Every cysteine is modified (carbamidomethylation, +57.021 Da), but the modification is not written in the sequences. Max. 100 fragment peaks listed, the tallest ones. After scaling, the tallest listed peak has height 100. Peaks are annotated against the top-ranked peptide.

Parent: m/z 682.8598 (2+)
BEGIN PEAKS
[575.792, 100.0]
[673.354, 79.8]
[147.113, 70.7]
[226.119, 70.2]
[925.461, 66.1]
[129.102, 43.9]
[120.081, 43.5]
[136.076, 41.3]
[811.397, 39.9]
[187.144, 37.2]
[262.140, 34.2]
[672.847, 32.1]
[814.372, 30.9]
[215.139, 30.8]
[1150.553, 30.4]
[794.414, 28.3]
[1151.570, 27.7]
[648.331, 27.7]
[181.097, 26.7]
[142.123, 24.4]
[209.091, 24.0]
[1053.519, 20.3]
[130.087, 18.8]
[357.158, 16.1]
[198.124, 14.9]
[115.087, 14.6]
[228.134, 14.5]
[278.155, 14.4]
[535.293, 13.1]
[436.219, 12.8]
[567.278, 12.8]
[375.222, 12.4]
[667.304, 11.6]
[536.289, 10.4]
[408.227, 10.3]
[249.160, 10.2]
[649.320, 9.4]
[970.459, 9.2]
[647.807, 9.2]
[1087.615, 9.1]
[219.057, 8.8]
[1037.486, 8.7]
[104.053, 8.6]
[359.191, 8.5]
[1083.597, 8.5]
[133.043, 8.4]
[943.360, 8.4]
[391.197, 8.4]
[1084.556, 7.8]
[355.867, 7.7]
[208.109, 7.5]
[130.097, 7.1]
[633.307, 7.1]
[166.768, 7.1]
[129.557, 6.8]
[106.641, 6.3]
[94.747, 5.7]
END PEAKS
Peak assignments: {"104.053": "Imm-M", "120.081": "Imm-F", "129.102": "y1-H2O", "130.087": "y1-NH3", "147.113": "y1", "187.144": "a2", "215.139": "b2", "278.155": "y2", "357.158": "int PQM", "567.278": "y9-NH3++", "575.792": "y9++", "794.414": "y6", "925.461": "y7", "1053.519": "y8"}
Sequence: LTPQMFQQLMK - secure, 99%
Molecular formula: C61H101N15O16S2
Error: +4.3 ppm
Matched intensity: 40%
Backbone bonds with an ion: 6 of 10
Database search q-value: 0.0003
Source protein: Eukaryotic translation initiation factor 4 gamma 1 (Eif4g1, Q6NZJ6)
Residues: 775-785
Taxon: Mus musculus
Neutral mass: 1363.705 Da

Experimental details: Sample organism: Mus musculus. The sample: strain: LLCsr; tumor type: lung cancer; extract: membrane-enriched fraction. Proteins were subjected to digestion with trypsin. Instrument: Q Exactive; fragmentation: HCD.